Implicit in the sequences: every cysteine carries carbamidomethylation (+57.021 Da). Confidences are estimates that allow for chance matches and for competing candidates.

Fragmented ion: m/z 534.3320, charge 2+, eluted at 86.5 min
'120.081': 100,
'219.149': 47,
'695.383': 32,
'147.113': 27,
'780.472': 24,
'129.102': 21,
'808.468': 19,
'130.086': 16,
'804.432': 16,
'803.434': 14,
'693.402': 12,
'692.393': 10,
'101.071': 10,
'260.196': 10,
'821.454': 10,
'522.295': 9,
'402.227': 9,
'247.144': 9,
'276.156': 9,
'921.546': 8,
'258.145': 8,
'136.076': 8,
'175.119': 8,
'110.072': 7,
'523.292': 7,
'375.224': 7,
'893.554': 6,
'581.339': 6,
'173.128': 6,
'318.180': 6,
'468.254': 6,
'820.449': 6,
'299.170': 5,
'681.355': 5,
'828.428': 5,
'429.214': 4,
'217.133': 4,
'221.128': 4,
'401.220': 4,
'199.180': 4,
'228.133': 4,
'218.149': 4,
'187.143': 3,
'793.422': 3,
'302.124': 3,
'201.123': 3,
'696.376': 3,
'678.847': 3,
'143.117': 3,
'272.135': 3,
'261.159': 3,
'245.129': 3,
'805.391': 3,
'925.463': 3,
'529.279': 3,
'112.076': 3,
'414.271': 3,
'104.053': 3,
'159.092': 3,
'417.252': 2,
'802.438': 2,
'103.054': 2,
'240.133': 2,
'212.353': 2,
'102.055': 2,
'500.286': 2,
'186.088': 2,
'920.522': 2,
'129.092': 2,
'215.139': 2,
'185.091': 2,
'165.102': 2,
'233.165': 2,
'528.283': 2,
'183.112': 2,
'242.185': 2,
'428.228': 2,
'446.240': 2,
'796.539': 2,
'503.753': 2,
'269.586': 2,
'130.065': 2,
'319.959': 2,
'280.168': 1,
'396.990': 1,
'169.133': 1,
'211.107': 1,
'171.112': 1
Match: S[Formyl]RPVINILK (possible, 60%); or [Formyl]-SRPVINILK (unlikely, 20%)
These differ only in where the modification sits.
Ion assignments for the leading candidate: 147.113 [y1] | 260.196 [y2] | 272.135 [b2] | 468.254 [b4] | 581.339 [b5] | 695.383 [b6] | 808.468 [b7] | 921.546 [b8] | 129.102 [y1-H2O] | 130.086 [y1-NH3] | 242.185 [y2-H2O] | 780.472 [a7] | 893.554 [a8]

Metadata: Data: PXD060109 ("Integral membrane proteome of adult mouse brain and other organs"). Sample species: Mus musculus. Experimental condition: genotype: wild type; material: spleen; extract: integral membrane fraction (carbonate-extracted); time: adult. The protease here was trypsin.